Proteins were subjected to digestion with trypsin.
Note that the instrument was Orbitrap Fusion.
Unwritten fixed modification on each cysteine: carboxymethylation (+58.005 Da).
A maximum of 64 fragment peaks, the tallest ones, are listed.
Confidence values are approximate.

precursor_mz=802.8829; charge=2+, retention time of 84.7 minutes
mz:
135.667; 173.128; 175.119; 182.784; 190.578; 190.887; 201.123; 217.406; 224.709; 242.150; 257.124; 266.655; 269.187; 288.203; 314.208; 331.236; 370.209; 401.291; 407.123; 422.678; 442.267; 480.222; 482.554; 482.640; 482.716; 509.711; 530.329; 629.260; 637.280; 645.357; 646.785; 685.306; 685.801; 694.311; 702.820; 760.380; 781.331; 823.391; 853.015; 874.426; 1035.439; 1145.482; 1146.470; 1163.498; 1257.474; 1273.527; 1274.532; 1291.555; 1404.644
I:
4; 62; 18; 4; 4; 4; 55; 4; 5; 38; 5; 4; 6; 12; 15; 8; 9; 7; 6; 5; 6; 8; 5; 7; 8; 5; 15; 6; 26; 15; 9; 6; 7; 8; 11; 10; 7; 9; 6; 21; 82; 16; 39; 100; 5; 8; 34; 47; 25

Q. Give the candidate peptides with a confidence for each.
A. TVIQQCNDDEILR, 99%

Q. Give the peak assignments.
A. y1 175.119; y2 288.203; y3 401.291; y4 530.329; y5 645.357; y6 760.380; y7 874.426; y8 1035.439; y9 1163.498; y10 1291.555; y11 1404.644; y11^2 702.820; b2 201.123; b3 314.208; b4 442.267; y8-NH3^2 509.711; y9-H2O 1145.482; y9-NH3 1146.470; y10-NH3 1274.532; y10-H2O^2 637.280; y11-NH3^2 694.311; a2 173.128; IQ internal 242.150; QQ internal 257.124; IQQ internal 370.209